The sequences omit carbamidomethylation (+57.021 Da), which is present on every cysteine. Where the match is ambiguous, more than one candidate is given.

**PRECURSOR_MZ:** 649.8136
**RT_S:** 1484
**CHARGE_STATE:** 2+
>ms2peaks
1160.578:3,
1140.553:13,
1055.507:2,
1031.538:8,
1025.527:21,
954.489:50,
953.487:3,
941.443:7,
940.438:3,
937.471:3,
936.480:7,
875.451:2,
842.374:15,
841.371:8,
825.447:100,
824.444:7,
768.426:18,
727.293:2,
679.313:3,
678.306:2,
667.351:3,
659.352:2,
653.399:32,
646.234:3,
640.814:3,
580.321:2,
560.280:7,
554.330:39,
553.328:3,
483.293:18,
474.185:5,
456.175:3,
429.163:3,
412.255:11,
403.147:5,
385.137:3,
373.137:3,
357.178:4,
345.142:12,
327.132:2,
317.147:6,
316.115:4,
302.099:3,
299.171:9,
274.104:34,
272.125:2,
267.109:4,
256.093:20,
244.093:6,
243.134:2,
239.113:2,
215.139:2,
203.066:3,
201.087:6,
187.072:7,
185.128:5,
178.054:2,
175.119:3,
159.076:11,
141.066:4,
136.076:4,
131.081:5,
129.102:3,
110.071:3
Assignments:
y1+ +R[Label:13C(6)15N(4)]: 185.128
y2+ +N: 299.171
y3+ +L: 412.255
y4+ +A: 483.293
y5+ +A: 554.330
y6+ +V: 653.399
y7+ +D: 768.426
y8+ +G: 825.447
y9+ +E: 954.489
y10+ +A: 1025.527
y11+ +D: 1140.553
b2+ +AS: 159.076
b3+ +D: 274.104
b4+ +A: 345.142
b5+ +E: 474.185
b7+ +GD: 646.234
y9-H2O+: 936.480
y9-NH3+: 937.471
b2-H2O+: 141.066
b3-H2O+: 256.093
b4-H2O+: 327.132
b5-H2O+: 456.175
b8-H2O+: 727.293
a2+: 131.081
a4+: 317.147
prec-H2O++: 640.814
int. DA: 187.072
int. AE: 201.087
int. SD: 203.066
int. GDV: 272.125
int. EGD: 302.099
int. DAE: 316.115
int. DVAA: 357.178
int. DAEG: 373.137
int. SDAE: 403.147
Candidates, best first:
#1 ASDAEGDVAALNR[Label:13C(6)15N(4)] [99%]
Modifications: a heavy SILAC label on R13 | Formula: C45[13C]6H85N13[15N]4O22 | Precursor error: -0.9 ppm | Intensity explained: 80% | Bonds covered: 11 of 12 | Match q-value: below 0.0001 | From protein: Isoform 2 of Tropomyosin alpha-4 chain (TPM4, P67936-2) | Position in protein: 78-90 | Precursor neutral mass: 1297.613 Da | Order not fixed by the main ion series: A1-S2

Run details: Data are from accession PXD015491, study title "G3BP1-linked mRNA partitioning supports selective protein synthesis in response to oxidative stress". The sample was obtained from Homo sapiens. The sample: strain: PC-3; material: cells; extract: streptavidin pull-down of APEX-biotinylated proteins; silac mix: light empty-vector APEX control and heavy APEX-G3BP1. The peptides result from digestion with trypsin. These are HCD spectra acquired on Orbitrap Fusion Lumos.